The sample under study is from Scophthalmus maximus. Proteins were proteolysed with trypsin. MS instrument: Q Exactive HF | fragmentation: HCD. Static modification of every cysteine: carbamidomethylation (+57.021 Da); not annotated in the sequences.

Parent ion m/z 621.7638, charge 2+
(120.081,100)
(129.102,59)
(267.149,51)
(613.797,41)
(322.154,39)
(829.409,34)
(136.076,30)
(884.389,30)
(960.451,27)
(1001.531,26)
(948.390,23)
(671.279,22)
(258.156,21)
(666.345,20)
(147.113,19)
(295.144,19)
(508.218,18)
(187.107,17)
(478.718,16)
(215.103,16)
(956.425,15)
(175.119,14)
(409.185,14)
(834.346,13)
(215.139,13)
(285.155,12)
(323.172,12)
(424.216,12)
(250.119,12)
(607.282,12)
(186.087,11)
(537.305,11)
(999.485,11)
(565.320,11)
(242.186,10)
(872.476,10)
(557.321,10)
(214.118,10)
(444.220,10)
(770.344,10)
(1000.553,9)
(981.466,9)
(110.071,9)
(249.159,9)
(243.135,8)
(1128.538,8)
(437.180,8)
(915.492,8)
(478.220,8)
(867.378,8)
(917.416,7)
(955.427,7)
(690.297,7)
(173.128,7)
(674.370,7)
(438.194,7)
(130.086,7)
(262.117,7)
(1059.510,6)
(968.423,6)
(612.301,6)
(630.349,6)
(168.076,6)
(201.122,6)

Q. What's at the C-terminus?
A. Arginine, written R.

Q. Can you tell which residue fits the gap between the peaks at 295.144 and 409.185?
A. They sit 114.041 apart, and that matches asparagine (N) (residue mass 114.043).

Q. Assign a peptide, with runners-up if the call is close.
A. FFNYYAN[Deamidated]M[Oxidation]R
Assignment confidence: very strong

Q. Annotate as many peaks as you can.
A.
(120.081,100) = imm F
(129.102,59) = none
(267.149,51) = a2
(613.797,41) = none
(322.154,39) = y2
(829.409,34) = none
(136.076,30) = imm Y
(884.389,30) = y7-CH4SO
(960.451,27) = none
(1001.531,26) = none
(948.390,23) = y7
(671.279,22) = y5
(258.156,21) = y2-CH4SO
(666.345,20) = none
(147.113,19) = none
(295.144,19) = b2
(508.218,18) = y4
(187.107,17) = none
(478.718,16) = none
(215.103,16) = none
(956.425,15) = none
(175.119,14) = y1
(409.185,14) = b3
(834.346,13) = y6
(215.139,13) = none
(285.155,12) = none
(323.172,12) = none
(424.216,12) = none
(250.119,12) = none
(607.282,12) = y5-CH4SO
(186.087,11) = none
(537.305,11) = none
(999.485,11) = none
(565.320,11) = none
(242.186,10) = none
(872.476,10) = none
(557.321,10) = none
(214.118,10) = none
(444.220,10) = y4-CH4SO
(770.344,10) = y6-CH4SO
(1000.553,9) = none
(981.466,9) = none
(110.071,9) = none
(249.159,9) = none
(243.135,8) = none
(1128.538,8) = none
(437.180,8) = y3
(915.492,8) = none
(478.220,8) = none
(867.378,8) = none
(917.416,7) = none
(955.427,7) = none
(690.297,7) = none
(173.128,7) = none
(674.370,7) = none
(438.194,7) = none
(130.086,7) = none
(262.117,7) = none
(1059.510,6) = none
(968.423,6) = none
(612.301,6) = none
(630.349,6) = none
(168.076,6) = none
(201.122,6) = none